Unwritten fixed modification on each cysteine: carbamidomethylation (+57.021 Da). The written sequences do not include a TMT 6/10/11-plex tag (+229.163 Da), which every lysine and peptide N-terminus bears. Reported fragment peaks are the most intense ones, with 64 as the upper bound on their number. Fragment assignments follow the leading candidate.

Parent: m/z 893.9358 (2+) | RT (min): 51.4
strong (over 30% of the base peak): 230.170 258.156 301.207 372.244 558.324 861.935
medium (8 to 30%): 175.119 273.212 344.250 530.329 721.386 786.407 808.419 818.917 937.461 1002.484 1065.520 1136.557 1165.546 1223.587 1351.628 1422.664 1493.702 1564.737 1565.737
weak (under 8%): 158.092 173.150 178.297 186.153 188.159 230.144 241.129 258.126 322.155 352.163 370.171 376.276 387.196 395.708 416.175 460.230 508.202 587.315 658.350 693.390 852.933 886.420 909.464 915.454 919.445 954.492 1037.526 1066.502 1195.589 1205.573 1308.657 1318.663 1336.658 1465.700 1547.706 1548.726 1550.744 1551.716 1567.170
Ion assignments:
| m/z | ion |
|---|---|
| 158.092 | y1-NH3 |
| 175.119 | y1 |
| 230.170 | whole tag |
| 258.126 | int(AW) |
| 258.156 | y2-CH4SO |
| 273.212 | a1 |
| 301.207 | b1 |
| 322.155 | y2 |
| 344.250 | a2 |
| 372.244 | b2 |
| 387.196 | y3-CH4SO |
| 416.175 | int(SEQA) |
| 508.202 | int(YSEQ) |
| 530.329 | a3 |
| 558.324 | b3 |
| 587.315 | y5-CH4SO |
| 658.350 | y6-CH4SO |
| 693.390 | a4 |
| 721.386 | b4 |
| 786.407 | y7-CH4SO |
| 808.419 | b5 |
| 861.935 | precursor-CH4SO^2 |
| 909.464 | a6 |
| 915.454 | y8-CH4SO |
| 919.445 | b6-H2O |
| 937.461 | b6 |
| 1002.484 | y9-CH4SO |
| 1037.526 | a7 |
| 1065.520 | b7 |
| 1136.557 | b8 |
| 1165.546 | y10-CH4SO |
| 1195.589 | a9 |
| 1205.573 | b9-H2O |
| 1223.587 | b9 |
| 1318.663 | b10-H2O |
| 1351.628 | y11-CH4SO |
| 1422.664 | y12-CH4SO |
Interpretation: AAWYSEQASIEM[Oxidation]R (confidence 0.99)
Calculated mass: 1785.8559 Da | Mass error: +0.7 ppm | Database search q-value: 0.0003 | Measured neutral mass: 1785.857 Da | Peptide ends: one end was not made by the enzyme | Stretches of unproven order: I10-E11

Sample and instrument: Species listed for the study: Homo sapiens and Mus musculus. The sample: method: TMT isobaric labelling, high pH reversed-phase fractionation, nanoLC-MS/MS DDA; fraction: fraction 11. The sample was digested using trypsin. Fragmentation was done with HCD.